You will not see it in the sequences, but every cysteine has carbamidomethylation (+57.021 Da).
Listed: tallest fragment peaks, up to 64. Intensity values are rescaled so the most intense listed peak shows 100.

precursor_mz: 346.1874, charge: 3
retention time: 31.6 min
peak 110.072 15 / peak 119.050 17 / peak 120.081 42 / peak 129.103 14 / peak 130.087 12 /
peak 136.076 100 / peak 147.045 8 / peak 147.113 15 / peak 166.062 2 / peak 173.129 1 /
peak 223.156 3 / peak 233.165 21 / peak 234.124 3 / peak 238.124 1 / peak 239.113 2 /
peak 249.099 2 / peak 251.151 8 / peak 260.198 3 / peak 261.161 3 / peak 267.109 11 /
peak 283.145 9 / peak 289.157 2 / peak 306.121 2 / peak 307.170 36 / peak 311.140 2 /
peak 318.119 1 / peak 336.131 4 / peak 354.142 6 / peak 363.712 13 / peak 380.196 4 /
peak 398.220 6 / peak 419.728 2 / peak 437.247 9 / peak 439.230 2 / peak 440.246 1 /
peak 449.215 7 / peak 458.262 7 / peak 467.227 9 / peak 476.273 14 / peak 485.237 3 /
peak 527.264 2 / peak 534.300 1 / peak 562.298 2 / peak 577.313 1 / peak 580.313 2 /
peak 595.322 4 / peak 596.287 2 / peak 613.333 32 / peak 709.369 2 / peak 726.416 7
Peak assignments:
  110.072 imm(H)
  120.081 imm(F)
  129.103 y1-H2O+
  130.087 y1-NH3+
  136.076 imm(Y)
  147.113 y1+
  223.156 LH-CO internal
  233.165 FL-CO internal
  239.113 HE-CO internal
  249.099 HE-H2O internal
  251.151 LH internal
  260.198 y2+
  261.161 FL internal
  267.109 HE internal
  283.145 a2+
  307.170 y5++
  311.140 b2+
  336.131 HES-H2O internal
  354.142 HES internal
  363.712 y6++
  380.196 LHE internal
  398.220 FLH internal
  437.247 y7++
  458.262 y4-H2O+
  467.227 LHES internal
  476.273 y4+
  527.264 FLHE internal
  595.322 y5-H2O+
  613.333 y5+
  726.416 y6+
Best candidate: YFLHESLK
ID confidence: 0.99
Modified residues: none; Elemental formula: C50H73N11O13; Theoretical neutral mass: 1035.5389 Da; Backbone bonds with an ion: 6 of 7; Organism: Homo sapiens; Stretches of unproven order: E5-S6

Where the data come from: Sampled organism(s): Homo sapiens. Peptides were fragmented with HCD.